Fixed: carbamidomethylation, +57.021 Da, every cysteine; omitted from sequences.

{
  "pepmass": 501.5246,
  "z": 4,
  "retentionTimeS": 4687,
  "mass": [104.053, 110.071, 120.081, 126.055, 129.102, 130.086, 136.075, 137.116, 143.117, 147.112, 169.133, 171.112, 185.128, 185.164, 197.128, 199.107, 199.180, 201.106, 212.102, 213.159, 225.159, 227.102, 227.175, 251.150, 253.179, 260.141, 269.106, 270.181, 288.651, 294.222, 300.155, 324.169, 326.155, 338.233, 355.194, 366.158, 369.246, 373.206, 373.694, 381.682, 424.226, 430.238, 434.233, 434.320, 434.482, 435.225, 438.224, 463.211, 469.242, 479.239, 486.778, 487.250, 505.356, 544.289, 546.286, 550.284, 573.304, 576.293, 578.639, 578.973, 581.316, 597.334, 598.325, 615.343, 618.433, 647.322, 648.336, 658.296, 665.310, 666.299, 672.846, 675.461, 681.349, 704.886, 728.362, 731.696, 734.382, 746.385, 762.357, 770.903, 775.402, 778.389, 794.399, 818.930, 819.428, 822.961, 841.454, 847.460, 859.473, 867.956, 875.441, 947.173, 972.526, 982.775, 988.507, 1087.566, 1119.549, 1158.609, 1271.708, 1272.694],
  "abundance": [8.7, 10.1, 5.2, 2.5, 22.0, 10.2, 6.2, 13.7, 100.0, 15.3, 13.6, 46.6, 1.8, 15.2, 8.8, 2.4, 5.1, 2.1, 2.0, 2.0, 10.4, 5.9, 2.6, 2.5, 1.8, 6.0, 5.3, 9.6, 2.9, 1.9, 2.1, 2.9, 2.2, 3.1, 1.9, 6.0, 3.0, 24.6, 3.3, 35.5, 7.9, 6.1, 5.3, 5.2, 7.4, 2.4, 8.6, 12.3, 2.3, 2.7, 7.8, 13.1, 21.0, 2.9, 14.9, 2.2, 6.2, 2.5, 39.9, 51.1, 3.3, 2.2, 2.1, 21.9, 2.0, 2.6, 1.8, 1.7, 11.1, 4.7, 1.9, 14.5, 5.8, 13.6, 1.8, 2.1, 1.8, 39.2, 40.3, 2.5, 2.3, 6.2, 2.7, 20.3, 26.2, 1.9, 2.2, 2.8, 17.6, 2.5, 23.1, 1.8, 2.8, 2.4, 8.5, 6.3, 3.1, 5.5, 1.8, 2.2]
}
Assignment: GLVPPMHLADILMKNPEK
Match confidence: high, 99%
Taxon: Homo sapiens
Assigned peaks:
104.05 → immonium M
110.07 → immonium H
129.10 → y1-H2O
130.09 → y1-NH3
143.12 → a2
147.11 → y1
169.13 → int. VP-CO
171.11 → b2
185.13 → int. LA
185.16 → int. LV-CO
197.13 → int. VP
199.11 → int. PE-CO
199.18 → int. IL-CO
212.10 → int. NP
213.16 → int. LV
227.10 → int. PE
227.18 → int. IL
251.15 → int. HL
260.14 → int. MK
269.11 → int. MH
270.18 → b3
300.16 → int. LAD
355.19 → y3-H2O
366.16 → int. PMH
373.21 → y3
373.69 → y6²⁺
430.24 → y7²⁺
434.23 → y15⁴⁺
434.48 → y15⁴⁺ isotope
463.21 → int. PPMH
469.24 → y4-H2O
479.24 → int. PMHL
486.78 → y8²⁺
487.25 → y4
544.29 → y9²⁺
546.29 → y14³⁺
576.29 → int. PPMHL
578.64 → y15³⁺
578.97 → y15³⁺ isotope
597.33 → y5-H2O
598.33 → y5-NH3
615.34 → y5
665.31 → int. PMHLAD
704.89 → y12²⁺
728.36 → y6-H2O
746.39 → y6
818.93 → y14²⁺
819.43 → y14²⁺ isotope
841.45 → y7-H2O
859.47 → y7
1087.57 → y9
1158.61 → y10
1271.71 → y11

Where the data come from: Organism: Homo sapiens. Conditions of this sample: extract: whole proteome; method: triplex SILAC (light/medium/heavy), basic reversed-phase fractionation, Q Exactive; silac mix: light lenalidomide 1 uM, medium lenalidomide 10 uM, heavy DMSO; fraction: 07. Proteins were subjected to digestion with trypsin. Fragmentation was done with HCD.